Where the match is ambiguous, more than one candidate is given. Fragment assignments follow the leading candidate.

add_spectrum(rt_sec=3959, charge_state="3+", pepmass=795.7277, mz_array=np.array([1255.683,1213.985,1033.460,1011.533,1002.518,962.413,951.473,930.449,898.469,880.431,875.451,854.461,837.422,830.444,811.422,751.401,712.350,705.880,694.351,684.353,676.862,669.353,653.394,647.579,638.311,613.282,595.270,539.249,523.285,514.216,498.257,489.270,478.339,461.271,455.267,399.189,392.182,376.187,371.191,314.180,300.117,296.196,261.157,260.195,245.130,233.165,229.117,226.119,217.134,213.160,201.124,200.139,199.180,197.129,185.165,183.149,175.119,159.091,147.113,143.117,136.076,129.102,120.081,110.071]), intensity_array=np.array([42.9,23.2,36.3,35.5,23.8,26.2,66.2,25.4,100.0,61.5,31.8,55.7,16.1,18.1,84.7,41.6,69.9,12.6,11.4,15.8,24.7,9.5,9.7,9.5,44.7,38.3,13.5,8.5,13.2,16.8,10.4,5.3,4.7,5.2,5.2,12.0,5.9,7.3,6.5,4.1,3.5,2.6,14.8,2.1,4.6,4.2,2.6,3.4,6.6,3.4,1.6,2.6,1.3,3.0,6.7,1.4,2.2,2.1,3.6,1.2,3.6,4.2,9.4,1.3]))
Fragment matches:
147.113  y1
261.157  y2
523.285  y4
638.311  y5
751.401  y6
898.469  y7
1011.533  y8
1255.683  y10
676.862  y11^2
837.422  y14^2
197.129  b2
399.189  b4
498.257  b5
613.282  b6
712.350  b7
811.422  b8
962.413  b9
1033.460  b10
129.102  y1-18
595.270  b6-18
694.351  b7-18
371.191  a4
684.353  a7
201.124  internal LD-28
217.134  internal PF-28
229.117  internal LD
245.130  internal PF
300.117  internal PSD
376.187  internal FLD
392.182  internal LDY
455.267  internal PPFL
489.270  internal LFLD
514.216  internal PSDVD
539.249  internal FLDY
120.081  imm(F)
136.076  imm(Y)
Plausible peptides:
  VPSDVDVVC[Trioxidation]APPFLFLDYVNK (90%)
Elemental formula: C110H165N23O34S; Theoretical neutral mass: 2384.1610 Da; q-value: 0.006; Observed mass: 2384.161 Da; Residues whose order the peaks leave open: V1-P2, S3-D4, P12-F13, Y18-V19

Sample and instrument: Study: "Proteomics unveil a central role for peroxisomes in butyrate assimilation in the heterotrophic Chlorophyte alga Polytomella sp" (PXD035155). Sample species: Polytomella sp. SAG 198.80. Conditions of this sample: strain: SAG 198.80; material: cells; medium: HBP medium with butyrate (1 gC/L); time: exponential growth phase. Peptides were generated by digestion with trypsin. The instrument used was Q Exactive HF.